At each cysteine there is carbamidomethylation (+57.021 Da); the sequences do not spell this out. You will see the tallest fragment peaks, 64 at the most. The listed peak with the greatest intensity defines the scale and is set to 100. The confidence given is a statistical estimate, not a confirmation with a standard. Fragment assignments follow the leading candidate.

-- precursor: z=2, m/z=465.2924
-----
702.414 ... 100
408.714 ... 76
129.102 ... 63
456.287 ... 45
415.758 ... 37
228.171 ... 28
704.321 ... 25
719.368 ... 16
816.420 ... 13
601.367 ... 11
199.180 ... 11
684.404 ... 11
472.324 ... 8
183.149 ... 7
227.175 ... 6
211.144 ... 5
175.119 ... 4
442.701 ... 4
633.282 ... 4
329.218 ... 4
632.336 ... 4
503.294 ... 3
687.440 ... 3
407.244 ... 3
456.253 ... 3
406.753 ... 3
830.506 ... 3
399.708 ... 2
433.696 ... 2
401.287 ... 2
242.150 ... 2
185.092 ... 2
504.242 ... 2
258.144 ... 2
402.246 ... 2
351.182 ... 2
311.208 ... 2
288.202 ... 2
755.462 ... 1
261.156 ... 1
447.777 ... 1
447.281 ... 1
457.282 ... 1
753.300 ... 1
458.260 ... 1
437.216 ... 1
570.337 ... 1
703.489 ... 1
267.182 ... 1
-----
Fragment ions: y1 +R at 175.119; y2 +I at 288.202; y3 +L at 401.287; y4 +A at 472.324; y5 +E at 601.367; y6 +T at 702.414; y7 +K at 830.506; y7²⁺ at 415.758; b2 +VK at 228.171; b3 +T at 329.218; b4 +E at 458.260; b7 +ALI at 755.462; y6-H2O at 684.404; y7-H2O²⁺ at 406.753; y7-NH3²⁺ at 407.244; b2-NH3 at 211.144; b3-H2O at 311.208; precursor-H2O²⁺ at 456.287; int. LI-CO at 199.180; int. LI at 227.175
Sequence: VKTEALIR [high, 99%]
Theoretical neutral mass: 928.5706 Da
Precursor mass error: -0.3 ppm
Observed mass: 928.570 Da
Order not fixed by the main ion series: none
Likely also present: IPSETLNR/2 at m/z 465.26, with y3 at 402.246; y4 at 503.294; y5 at 632.336; y6 at 719.368; y7 at 816.420

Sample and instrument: Recorded for this sample: run type: standard. Fragmentation used: HCD. Origin: chemical peptide synthesis.